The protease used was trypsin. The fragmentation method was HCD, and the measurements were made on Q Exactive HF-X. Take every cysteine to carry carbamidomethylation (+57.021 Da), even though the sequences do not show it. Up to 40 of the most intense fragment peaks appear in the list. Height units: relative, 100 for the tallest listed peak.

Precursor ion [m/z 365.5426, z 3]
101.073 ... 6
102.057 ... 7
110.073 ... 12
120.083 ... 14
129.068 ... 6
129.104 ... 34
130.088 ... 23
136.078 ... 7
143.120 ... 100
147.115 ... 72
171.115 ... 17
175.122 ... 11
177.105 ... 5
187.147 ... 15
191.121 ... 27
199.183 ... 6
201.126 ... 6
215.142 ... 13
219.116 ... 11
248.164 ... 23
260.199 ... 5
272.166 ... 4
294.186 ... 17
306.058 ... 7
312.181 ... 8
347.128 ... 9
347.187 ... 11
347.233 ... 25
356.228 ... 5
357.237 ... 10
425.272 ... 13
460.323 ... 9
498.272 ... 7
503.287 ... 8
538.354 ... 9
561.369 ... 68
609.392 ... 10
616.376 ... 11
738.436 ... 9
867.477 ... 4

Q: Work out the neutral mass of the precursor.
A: Subtract 1.00728 from the m/z and multiply the result by 3: 1093.606 Da.

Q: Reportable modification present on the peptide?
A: No, there is none to report.

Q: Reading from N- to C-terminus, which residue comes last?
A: R, that is, arginine.

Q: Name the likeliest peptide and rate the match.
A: VGAEEAILHR, firm, 99%

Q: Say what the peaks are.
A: 175.12 [y1] | 312.18 [y2] | 425.27 [y3] | 538.35 [y4] | 609.39 [y5] | 738.44 [y6] | 867.48 [y7] | 498.27 [y9^2] | 129.10 [a2] | 102.06 [Imm-E] | 110.07 [Imm-H]

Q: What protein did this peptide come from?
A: D-alanine aminotransferase (dat, A0A1D2L7U6, Brochothrix thermosphacta), residues 162 to 171.

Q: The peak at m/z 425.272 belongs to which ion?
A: That peak, m/z 425.272, is y3: the last 3 residues (LHR), charge 1+.

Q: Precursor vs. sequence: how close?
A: The error is +16.4 ppm, given a calculated m/z of 365.5366.

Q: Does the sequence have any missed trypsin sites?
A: No missed sites.